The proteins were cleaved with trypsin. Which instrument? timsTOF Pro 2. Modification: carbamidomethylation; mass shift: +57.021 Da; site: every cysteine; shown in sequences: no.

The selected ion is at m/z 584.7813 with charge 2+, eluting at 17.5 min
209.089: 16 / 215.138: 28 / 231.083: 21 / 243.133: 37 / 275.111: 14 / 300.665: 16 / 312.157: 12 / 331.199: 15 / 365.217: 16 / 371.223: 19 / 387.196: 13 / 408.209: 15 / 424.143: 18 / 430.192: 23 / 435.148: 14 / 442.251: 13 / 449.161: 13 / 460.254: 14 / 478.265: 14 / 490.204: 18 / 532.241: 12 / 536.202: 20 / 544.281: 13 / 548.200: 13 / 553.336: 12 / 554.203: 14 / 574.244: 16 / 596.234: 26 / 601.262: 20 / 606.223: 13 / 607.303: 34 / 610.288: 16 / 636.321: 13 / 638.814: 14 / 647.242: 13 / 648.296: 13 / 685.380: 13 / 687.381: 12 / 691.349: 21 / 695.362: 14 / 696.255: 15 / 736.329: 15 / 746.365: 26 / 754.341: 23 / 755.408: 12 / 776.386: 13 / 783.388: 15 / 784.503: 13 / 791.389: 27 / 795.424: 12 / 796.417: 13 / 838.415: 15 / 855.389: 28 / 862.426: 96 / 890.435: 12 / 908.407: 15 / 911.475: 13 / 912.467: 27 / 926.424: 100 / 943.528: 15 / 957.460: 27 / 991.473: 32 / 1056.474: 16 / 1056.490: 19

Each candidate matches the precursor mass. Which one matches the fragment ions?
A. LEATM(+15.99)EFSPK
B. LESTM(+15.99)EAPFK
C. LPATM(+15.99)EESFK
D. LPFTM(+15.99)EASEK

Answer: A

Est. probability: 0.99
Marked peaks:
* 215.138 = a2
* 243.133 = b2
* 331.199 = y3
* 460.254 = y4-H2O
* 478.265 = y4
* 607.303 = y5
* 736.329 = y6-H2O
* 754.341 = y6
* 791.389 = y7-CH4SO
* 855.389 = y7
* 862.426 = y8-CH4SO
* 908.407 = y8-H2O
* 926.424 = y8
* 991.473 = y9-CH4SO